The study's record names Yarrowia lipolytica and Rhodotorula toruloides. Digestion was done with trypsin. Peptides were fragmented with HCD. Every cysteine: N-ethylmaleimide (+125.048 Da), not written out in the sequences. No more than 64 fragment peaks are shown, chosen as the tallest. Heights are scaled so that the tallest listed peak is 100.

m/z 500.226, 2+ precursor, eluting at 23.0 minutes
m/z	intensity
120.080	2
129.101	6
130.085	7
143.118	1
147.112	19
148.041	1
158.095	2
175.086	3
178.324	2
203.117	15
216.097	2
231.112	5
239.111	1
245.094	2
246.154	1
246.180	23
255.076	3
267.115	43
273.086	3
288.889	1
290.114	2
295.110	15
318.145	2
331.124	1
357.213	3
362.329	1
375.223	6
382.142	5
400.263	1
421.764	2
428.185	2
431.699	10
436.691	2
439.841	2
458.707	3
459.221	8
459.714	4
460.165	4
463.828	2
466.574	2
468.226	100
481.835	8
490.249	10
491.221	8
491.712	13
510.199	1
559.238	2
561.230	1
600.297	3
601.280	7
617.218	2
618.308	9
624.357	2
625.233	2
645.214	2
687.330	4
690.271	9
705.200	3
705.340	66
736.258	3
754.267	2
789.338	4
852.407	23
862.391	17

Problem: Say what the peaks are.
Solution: Imm-F at 120.080, y1-H2O at 129.101, y1-NH3 at 130.085, y1 at 147.112, SQ internal at 216.097, b2-CH4SO at 231.112, y2 at 246.180, a2 at 267.115, b2 at 295.110, b3-CH4SO at 318.145, SQD internal at 331.124, y3-H2O at 357.213, y3 at 375.223, b3 at 382.142, SQDE internal at 460.165, p-CH4SO++ at 468.226, y4 at 490.249, p-H2O++ at 491.221, p-NH3++ at 491.712, b4 at 510.199, b5-CH4SO at 561.230, y5-H2O at 600.297, y5-NH3 at 601.280, y5 at 618.308, y6-H2O at 687.330, b6-CH4SO at 690.271, y6 at 705.340, b6-H2O at 736.258, b6 at 754.267, b7-CH4SO at 789.338, y7 at 852.407

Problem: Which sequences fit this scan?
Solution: M(+15.99)FSQDEVK
Reliability: confident
Other candidates: n/a

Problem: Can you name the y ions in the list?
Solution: y1, y2, y3, y4, y5, y6 and y7.

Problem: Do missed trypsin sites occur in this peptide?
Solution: Missed sites: 0.